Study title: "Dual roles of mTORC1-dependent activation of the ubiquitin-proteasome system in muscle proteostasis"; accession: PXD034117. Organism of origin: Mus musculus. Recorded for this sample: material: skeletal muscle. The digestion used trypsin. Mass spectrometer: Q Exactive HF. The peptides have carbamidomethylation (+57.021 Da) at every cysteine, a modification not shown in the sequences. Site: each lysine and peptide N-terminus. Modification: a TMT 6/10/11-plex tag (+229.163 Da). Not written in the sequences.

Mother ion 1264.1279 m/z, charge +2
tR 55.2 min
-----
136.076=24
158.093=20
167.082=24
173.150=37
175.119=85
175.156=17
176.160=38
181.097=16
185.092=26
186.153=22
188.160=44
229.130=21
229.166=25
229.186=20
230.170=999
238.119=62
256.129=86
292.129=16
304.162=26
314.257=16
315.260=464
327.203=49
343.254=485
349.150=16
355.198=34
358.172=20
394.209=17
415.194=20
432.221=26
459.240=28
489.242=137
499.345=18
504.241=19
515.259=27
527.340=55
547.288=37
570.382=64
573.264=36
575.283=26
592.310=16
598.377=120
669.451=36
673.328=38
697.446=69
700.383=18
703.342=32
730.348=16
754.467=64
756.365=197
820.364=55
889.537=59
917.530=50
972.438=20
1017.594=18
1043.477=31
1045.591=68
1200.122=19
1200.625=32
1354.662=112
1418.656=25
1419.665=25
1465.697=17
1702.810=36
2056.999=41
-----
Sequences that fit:
1) IPSAVGYQPTLATDM(ox)GTM(ox)QER - near certain, 99%
Mods: oxidation on M15 and oxidation on M18; Chemical formula: C104[13C]4H176N27[15N]O37S2; Monoisotopic mass: 2526.2297 Da; Precursor error: +4.6 ppm; Intensity explained: 72%; Protein's organism: Mus musculus; Observed mass: 2526.241 Da
Peak assignments:
- 175.119: y1 +R
- 304.162: y2 +E
- 432.221: y3 +Q
- 343.254: b1 +I
- 527.340: b3 +PS
- 598.377: b4 +A
- 697.446: b5 +V
- 754.467: b6 +G
- 917.530: b7 +Y
- 1045.591: b8 +Q
- 158.093: y1-NH3
- 415.194: y3-NH3
- 515.259: y4-CH4SO
- 673.328: y6-CH4SO
- 820.364: y7-CH4SO
- 1418.656: y13-CH4SO
- 315.260: a1
- 499.345: a3
- 570.382: a4
- 669.451: a5
- 889.537: a7
- 1017.594: a8
- 238.119: PSA-H2O internal
- 256.129: PSA internal
- 349.150: GYQ internal
- 355.198: PSAV internal
- 575.283: PSAVGY internal
- 136.076: imm(Y)
- 230.170: tag ion
- 1419.665: y13-CH4SO isotope